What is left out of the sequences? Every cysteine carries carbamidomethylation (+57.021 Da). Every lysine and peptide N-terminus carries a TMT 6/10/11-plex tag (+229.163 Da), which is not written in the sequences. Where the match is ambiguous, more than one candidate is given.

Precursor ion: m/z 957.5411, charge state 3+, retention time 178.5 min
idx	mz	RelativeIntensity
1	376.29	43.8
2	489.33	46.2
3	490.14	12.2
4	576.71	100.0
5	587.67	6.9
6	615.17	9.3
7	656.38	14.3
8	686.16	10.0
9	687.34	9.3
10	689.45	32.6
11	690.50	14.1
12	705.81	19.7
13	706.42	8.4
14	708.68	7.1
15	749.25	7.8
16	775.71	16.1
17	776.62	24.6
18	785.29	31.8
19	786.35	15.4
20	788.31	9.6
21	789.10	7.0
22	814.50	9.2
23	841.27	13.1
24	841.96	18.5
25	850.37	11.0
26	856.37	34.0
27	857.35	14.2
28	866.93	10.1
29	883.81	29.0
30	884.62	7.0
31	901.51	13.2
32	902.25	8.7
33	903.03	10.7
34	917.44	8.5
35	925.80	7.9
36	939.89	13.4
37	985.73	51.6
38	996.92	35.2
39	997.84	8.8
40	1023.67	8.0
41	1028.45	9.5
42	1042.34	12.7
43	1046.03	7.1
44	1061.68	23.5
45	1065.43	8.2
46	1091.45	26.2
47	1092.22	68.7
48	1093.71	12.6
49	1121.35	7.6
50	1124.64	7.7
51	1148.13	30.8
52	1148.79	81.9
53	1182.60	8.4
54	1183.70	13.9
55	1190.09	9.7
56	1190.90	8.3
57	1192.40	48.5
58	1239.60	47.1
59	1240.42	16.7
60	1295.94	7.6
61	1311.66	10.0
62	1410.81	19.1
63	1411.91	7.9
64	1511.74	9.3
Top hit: EGAAGAVAPTDAAVSALQCIVISLK
Confidence in the match: very high
Mods: only the fixed ones
Chemical formula: C120[13C]8H218N30[15N]2O39S
Calculated mass: 2869.5989 Da
Mass error: +0.9 ppm
Intensity explained: 40%
Protein's organism: Paratrimastix pyriformis
Measured neutral mass: 2869.601 Da
Order taken from the database: E1-G5, V7-A8, P9-A13, A16-Q18
Matched peaks:
ion	m/z
y1	376.29
y2	489.33
y4	689.45
y5	788.31
y6	901.51
y7	1061.68
b5	615.17
b6	686.16
b8	856.37
b13	1311.66
b13++	656.38
b14	1410.81
b14++	705.81
b15++	749.25
b19++	985.73
b20++	1042.34
b21++	1091.45
b22++	1148.13
b23-H2O++	1182.60
b7 or b16++	785.29
y2 M+1	490.14
y4 M+1	690.50
b8 M+1	857.35
b14 M+1	1411.91

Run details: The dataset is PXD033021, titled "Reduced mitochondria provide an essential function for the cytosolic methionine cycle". Origin (species): Paratrimastix pyriformis. The sample: material: cells; tmt channels: differential centrifugation subcellular fractions (LOPIT). The peptides result from digestion with trypsin. The mass spectrometer used was Orbitrap Fusion, with CID as the fragmentation method. Fragment m/z values are accurate only to about 0.5.